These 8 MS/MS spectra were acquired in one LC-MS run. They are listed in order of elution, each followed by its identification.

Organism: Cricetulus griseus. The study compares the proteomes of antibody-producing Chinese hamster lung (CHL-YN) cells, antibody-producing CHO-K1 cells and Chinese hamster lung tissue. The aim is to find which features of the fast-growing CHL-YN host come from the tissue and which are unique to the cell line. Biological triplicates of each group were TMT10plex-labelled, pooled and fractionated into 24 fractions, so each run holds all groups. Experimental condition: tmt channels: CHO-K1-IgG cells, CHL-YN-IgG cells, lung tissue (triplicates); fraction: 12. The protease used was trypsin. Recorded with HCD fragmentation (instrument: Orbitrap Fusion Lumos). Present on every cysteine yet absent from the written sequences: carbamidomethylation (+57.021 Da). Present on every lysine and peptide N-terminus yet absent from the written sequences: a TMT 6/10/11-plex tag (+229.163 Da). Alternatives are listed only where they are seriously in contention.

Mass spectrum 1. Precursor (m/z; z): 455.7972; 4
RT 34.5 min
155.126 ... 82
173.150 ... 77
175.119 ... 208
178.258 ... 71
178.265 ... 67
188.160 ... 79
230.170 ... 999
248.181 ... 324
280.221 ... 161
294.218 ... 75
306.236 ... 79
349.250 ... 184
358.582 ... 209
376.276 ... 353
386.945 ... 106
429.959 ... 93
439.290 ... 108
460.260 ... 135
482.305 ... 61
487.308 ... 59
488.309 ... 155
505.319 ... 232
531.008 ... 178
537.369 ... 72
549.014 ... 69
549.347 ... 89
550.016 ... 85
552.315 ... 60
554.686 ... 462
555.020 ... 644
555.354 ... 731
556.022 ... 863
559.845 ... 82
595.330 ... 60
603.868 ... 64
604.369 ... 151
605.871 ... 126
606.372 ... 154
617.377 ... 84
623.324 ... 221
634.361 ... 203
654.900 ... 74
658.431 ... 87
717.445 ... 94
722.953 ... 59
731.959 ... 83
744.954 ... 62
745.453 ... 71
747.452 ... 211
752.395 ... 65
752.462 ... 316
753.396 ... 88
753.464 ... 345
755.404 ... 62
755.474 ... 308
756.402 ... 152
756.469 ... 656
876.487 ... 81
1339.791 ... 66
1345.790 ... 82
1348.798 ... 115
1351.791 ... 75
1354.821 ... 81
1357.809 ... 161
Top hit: KKELEEK
Confidence: secure
Modified residues: only the fixed ones | Backbone bonds with an ion: 6 of 6
Ion assignments:
376.276 → y1 +K
505.319 → y2 +E
634.361 → y3 +E
747.452 → y4 +L
876.487 → y5 +E
617.377 → y6(2+) +K
294.218 → b1(2+) +K
537.369 → b3(2+) +KE
358.582 → b3(3+)
658.431 → b5(2+) +LE
439.290 → b5(3+)
722.953 → b6(2+) +E
482.305 → b6(3+)
487.308 → y2-18
230.170 → intact tag

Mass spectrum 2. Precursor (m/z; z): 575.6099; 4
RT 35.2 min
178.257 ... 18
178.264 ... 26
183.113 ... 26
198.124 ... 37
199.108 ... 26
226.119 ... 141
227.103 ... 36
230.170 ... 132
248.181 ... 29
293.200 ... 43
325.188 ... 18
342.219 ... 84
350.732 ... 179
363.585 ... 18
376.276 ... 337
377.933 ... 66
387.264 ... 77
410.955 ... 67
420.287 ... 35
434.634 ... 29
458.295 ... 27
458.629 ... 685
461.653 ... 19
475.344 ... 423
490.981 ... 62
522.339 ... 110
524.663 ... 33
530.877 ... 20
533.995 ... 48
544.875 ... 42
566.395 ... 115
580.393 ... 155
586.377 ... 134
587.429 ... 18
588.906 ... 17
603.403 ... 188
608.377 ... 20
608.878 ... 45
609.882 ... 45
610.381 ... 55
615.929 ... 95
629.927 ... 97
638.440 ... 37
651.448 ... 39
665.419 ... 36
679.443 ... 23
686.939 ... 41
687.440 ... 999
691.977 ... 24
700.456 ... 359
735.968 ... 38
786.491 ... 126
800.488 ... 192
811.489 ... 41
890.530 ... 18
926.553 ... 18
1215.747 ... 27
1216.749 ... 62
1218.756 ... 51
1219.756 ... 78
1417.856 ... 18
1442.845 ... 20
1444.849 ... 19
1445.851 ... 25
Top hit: KKGSAVDPEPQVK
Confidence: secure
Modified residues: only the fixed ones | Backbone bonds with an ion: 10 of 12
Ion assignments:
376.276 → y1 +K
475.344 → y2 +V
603.403 → y3 +Q
700.456 → y4 +P
350.732 → y4(2+)
926.553 → y6 +PE
587.429 → b1 +K
544.875 → b4(2+) +KGS
363.585 → b4(3+)
580.393 → b5(2+) +A
387.264 → b5(3+)
629.927 → b6(2+) +V
420.287 → b6(3+)
687.440 → b7(2+) +D
458.629 → b7(3+)
735.968 → b8(2+) +P
490.981 → b8(3+)
800.488 → b9(2+) +E
533.995 → b9(3+)
586.377 → y3-17
342.219 → y4-17(2+)
811.489 → y5-18
198.124 → int PQ-28
199.108 → int PE-28
226.119 → int PQ
227.103 → int PE
325.188 → int PQV
230.170 → intact tag

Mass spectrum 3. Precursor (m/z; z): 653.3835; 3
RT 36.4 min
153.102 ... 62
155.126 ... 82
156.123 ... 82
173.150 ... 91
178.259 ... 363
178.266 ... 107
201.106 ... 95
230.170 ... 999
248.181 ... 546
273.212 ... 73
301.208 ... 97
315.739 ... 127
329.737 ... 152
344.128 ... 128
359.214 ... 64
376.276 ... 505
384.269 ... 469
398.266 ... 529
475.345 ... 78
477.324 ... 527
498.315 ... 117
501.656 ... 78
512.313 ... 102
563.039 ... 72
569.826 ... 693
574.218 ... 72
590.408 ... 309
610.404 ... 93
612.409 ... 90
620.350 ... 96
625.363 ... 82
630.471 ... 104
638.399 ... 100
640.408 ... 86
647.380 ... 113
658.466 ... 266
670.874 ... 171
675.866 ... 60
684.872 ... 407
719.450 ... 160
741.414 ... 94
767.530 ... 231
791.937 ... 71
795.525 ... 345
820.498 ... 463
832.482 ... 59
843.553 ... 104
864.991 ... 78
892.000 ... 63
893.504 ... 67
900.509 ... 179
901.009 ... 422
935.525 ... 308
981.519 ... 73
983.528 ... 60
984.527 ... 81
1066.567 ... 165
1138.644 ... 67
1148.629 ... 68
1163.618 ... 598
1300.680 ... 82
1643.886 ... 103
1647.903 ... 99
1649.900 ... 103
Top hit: AKHPMDTEITK
Confidence: secure
Modified residues: only the fixed ones | Backbone bonds with an ion: 10 of 10
Ion assignments:
376.276 → y1 +K
477.324 → y2 +T
590.408 → y3 +I
719.450 → y4 +E
820.498 → y5 +T
935.525 → y6 +D
1066.567 → y7 +M
1163.618 → y8 +P
1300.680 → y9 +H
301.208 → b1 +A
658.466 → b2 +K
329.737 → b2(2+)
795.525 → b3 +H
398.266 → b3(2+)
512.313 → b5(2+) +PM
1138.644 → b6 +D
569.826 → b6(2+)
620.350 → b7(2+) +T
684.872 → b8(2+) +E
741.414 → b9(2+) +I
791.937 → b10(2+) +T
675.866 → b8-18(2+)
273.212 → a1
630.471 → a2
767.530 → a3
647.380 → prec-18(3+)
344.128 → int PMD
574.218 → int PMDTE
230.170 → intact tag

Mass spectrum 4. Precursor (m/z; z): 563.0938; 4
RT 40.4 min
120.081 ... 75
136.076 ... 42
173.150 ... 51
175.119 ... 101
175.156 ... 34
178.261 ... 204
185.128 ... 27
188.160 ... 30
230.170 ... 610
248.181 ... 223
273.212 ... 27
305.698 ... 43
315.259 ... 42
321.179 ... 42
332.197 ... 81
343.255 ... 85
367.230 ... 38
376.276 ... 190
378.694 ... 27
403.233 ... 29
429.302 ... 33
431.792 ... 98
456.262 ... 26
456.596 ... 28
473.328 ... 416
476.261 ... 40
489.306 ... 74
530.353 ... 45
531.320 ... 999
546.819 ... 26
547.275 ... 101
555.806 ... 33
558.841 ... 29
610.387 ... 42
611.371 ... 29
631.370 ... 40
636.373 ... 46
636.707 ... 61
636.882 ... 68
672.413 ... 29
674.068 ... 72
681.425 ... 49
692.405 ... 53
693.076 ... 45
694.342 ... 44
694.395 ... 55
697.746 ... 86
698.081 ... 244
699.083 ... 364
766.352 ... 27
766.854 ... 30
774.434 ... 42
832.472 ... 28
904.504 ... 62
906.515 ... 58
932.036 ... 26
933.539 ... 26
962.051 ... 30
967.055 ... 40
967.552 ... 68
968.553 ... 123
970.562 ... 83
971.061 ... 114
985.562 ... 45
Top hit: LISEQKDDKEK
Confidence: probable
Modified residues: only the fixed ones | Backbone bonds with an ion: 6 of 10
Ion assignments:
376.276 → y1 +K
431.792 → y3(2+) +KE
489.306 → y4(2+) +D
546.819 → y5(2+) +D
636.373 → y10(3+)
343.255 → b1 +L
672.413 → b4 +ISE
636.882 → b7(2+) +QKD
694.395 → b8(2+) +D
315.259 → a1
558.841 → prec-17(4+)
230.170 → intact tag
636.707 → y10(3+)+i

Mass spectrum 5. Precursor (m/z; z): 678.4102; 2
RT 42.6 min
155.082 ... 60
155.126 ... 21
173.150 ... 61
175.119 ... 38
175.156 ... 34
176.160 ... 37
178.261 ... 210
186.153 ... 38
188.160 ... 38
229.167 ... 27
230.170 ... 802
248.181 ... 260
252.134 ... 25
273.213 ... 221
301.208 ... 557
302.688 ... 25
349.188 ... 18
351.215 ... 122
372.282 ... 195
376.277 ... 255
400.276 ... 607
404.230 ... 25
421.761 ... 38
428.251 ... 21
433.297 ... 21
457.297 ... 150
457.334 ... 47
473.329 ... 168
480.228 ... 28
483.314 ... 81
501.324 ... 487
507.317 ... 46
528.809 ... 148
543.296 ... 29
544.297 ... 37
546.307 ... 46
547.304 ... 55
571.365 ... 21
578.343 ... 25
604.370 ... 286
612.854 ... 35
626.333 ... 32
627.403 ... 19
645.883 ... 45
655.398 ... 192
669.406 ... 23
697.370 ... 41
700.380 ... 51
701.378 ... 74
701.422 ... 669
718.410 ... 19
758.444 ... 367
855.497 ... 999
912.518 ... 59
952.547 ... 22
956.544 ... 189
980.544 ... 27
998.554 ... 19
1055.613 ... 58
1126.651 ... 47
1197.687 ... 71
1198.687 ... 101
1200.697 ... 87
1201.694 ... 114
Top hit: AVTPGPPMK
Confidence: secure
Modified residues: only the fixed ones | Backbone bonds with an ion: 8 of 8
Ion assignments:
376.277 → y1 +K
507.317 → y2 +M
604.370 → y3 +P
701.422 → y4 +P
351.215 → y4(2+)
758.444 → y5 +G
855.497 → y6 +P
428.251 → y6(2+)
956.544 → y7 +T
1055.613 → y8 +V
301.208 → b1 +A
400.276 → b2 +V
501.324 → b3 +T
655.398 → b5 +PG
980.544 → b8 +PPM
483.314 → b3-18
273.213 → a1
372.282 → a2
473.329 → a3
627.403 → a5
952.547 → a8
669.406 → prec-18(2+)
155.082 → int PG
252.134 → int PGP
349.188 → int PGPP
480.228 → int PGPPM
230.170 → intact tag

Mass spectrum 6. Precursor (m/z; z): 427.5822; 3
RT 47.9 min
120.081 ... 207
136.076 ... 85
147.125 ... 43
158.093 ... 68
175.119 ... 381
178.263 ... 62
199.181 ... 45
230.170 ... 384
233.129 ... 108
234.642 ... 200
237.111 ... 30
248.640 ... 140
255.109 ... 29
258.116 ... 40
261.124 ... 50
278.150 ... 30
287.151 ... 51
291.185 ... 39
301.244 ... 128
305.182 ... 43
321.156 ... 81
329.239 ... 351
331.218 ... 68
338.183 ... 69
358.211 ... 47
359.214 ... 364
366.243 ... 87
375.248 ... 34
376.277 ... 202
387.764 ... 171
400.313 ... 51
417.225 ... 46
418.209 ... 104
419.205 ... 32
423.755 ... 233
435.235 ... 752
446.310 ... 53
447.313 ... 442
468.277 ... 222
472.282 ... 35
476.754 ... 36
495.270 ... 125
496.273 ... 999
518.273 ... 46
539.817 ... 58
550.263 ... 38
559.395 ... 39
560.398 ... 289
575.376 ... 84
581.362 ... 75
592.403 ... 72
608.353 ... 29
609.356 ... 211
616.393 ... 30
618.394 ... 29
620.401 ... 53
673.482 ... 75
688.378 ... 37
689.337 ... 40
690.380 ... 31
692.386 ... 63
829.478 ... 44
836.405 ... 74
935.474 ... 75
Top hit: VVFRDPYR
Confidence: secure
Modified residues: only the fixed ones | Backbone bonds with an ion: 6 of 7
Ion assignments:
175.119 → y1 +R
338.183 → y2 +Y
435.235 → y3 +P
550.263 → y4 +D
476.754 → y7(2+) +VFR
329.239 → b1 +V
575.376 → b3 +VF
366.243 → b4(2+) +R
423.755 → b5(2+) +D
472.282 → b6(2+) +P
158.093 → y1-17
321.156 → y2-17
417.225 → y3-18
418.209 → y3-17
689.337 → y5-17
836.405 → y6-17
935.474 → y7-17
829.478 → b5-17
301.244 → a1
400.313 → a2
419.205 → int FRD
518.273 → int VFRD
120.081 → F immonium
136.076 → Y immonium
230.170 → intact tag

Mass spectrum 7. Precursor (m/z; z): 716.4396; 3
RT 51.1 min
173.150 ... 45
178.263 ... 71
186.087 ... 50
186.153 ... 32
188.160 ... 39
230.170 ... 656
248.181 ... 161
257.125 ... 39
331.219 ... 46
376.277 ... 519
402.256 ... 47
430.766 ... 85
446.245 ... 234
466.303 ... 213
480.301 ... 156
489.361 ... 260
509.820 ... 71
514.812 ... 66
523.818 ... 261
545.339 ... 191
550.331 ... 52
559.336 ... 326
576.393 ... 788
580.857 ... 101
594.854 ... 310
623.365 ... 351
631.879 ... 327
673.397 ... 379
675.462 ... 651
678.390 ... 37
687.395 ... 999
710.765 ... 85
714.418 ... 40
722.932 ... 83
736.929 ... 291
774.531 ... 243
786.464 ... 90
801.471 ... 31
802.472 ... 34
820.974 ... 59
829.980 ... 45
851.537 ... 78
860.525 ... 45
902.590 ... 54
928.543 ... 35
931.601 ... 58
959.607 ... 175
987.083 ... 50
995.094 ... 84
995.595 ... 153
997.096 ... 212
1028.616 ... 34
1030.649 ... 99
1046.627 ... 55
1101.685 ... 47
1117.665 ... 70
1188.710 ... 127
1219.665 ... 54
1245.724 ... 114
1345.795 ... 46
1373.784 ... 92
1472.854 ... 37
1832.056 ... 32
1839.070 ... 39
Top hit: TDKGVSAAGQVVSLK
Confidence: secure
Modified residues: only the fixed ones | Backbone bonds with an ion: 14 of 14
Ion assignments:
376.277 → y1 +K
489.361 → y2 +L
576.393 → y3 +S
675.462 → y4 +V
774.531 → y5 +V
902.590 → y6 +Q
1030.649 → y8 +AG
1101.685 → y9 +A
851.537 → y13(2+)
331.219 → b1 +T
446.245 → b2 +D
402.256 → b3(2+) +K
860.525 → b4 +G
430.766 → b4(2+)
480.301 → b5(2+) +V
1046.627 → b6 +S
523.818 → b6(2+)
1117.665 → b7 +A
559.336 → b7(2+)
1188.710 → b8 +A
594.854 → b8(2+)
1245.724 → b9 +G
623.365 → b9(2+)
1373.784 → b10 +Q
687.395 → b10(2+)
1472.854 → b11 +V
736.929 → b11(2+)
786.464 → b12(2+) +V
829.980 → b13(2+) +S
1028.616 → b6-18
514.812 → b6-18(2+)
550.331 → b7-18(2+)
678.390 → b10-18(2+)
820.974 → b13-18(2+)
1345.795 → a10
710.765 → prec-17(3+)
186.087 → int GQ
257.125 → int AGQ
230.170 → intact tag

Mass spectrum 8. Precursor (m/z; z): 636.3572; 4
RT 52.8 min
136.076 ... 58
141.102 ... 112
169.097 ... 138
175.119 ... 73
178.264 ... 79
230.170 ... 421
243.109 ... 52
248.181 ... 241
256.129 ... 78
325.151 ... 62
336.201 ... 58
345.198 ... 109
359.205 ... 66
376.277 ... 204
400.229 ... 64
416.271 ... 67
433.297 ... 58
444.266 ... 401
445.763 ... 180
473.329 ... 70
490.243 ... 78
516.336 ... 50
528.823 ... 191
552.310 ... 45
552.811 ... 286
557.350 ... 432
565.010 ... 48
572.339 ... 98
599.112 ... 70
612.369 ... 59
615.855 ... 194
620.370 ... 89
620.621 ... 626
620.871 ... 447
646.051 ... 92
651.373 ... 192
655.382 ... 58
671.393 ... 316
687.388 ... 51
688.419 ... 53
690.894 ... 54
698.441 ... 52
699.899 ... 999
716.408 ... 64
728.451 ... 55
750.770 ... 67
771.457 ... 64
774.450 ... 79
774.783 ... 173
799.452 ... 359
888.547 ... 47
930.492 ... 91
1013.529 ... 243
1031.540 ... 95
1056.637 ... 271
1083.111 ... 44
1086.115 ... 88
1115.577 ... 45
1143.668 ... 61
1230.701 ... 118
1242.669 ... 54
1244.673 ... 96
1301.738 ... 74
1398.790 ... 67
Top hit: DVINQMTIPASSPATAKPSR
Confidence: secure
Modified residues: only the fixed ones | Backbone bonds with an ion: 15 of 19
Ion assignments:
175.119 → y1 +R
359.205 → y3 +PS
888.547 → y6 +TAK
1056.637 → y8 +PA
528.823 → y8(2+)
1143.668 → y9 +S
572.339 → y9(2+)
1230.701 → y10 +S
615.855 → y10(2+)
1301.738 → y11 +A
651.373 → y11(2+)
1398.790 → y12 +P
699.899 → y12(2+)
345.198 → b1 +D
444.266 → b2 +V
557.350 → b3 +I
671.393 → b4 +N
799.452 → b5 +Q
930.492 → b6 +M
1031.540 → b7 +T
690.894 → y12-18(2+)
1013.529 → b7-18
416.271 → a2
771.457 → a5
141.102 → int PA-28
169.097 → int PA
243.109 → int NQ
256.129 → int PAS
698.441 → int PATAK
230.170 → intact tag